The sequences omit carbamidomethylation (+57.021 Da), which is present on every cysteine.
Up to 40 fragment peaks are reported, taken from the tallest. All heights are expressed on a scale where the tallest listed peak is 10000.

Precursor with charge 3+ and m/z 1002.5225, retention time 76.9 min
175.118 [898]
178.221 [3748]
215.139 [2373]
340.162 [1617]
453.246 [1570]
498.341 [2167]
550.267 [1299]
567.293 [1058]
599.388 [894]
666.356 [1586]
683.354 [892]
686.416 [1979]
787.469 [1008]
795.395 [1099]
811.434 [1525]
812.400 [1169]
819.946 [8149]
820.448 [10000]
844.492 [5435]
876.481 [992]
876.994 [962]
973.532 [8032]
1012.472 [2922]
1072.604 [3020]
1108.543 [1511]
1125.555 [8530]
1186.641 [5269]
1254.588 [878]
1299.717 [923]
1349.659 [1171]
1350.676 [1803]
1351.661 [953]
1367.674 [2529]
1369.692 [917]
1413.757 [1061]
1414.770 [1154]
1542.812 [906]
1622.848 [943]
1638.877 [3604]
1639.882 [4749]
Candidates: {"EIPTNK(+114.04)QEAEIPGANLNVEGTSTPLLR": 0.99}
Modified residues: a diglycine remnant of ubiquitin on K6 | Precursor mass error: -0.3 ppm | Intensity explained: 82% | Backbone bonds with an ion: 14 of 26 | Species: Homo sapiens | Observed mass: 3004.546 Da | Order taken from the database: E1-A9, P12-A14, P24-L26
Peak annotations:
y(1): 175.118
a(2): 215.139
int(PGAN): 340.162
int(PGANL): 453.246
y(4): 498.341
y(5): 599.388
y(6): 686.416
y(7): 787.469
y(16)-17^2: 811.434
y(16)^2: 819.946
y(16)^2 M+1: 820.448
y(8): 844.492
y(17)^2: 876.481
y(9): 973.532
y(10): 1072.604
b(9)-17: 1108.543
b(9): 1125.555
y(11): 1186.641
b(10): 1254.588
y(12): 1299.717
b(11)-18: 1349.659
b(11)-17: 1350.676
b(11): 1367.674
y(13): 1413.757
y(13) M+1: 1414.770
y(16): 1638.877
y(16) M+1: 1639.882

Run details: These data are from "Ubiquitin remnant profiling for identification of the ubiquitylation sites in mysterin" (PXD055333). The sample was taken from Homo sapiens. The sample: strain: HEK293T; material: cells; genotype: mysterin wild type overexpression; extract: K-ε-GG ubiquitin remnant peptide enrichment. The digesting enzyme was trypsin. The instrument in this experiment was Orbitrap Fusion Lumos; ions were fragmented by HCD.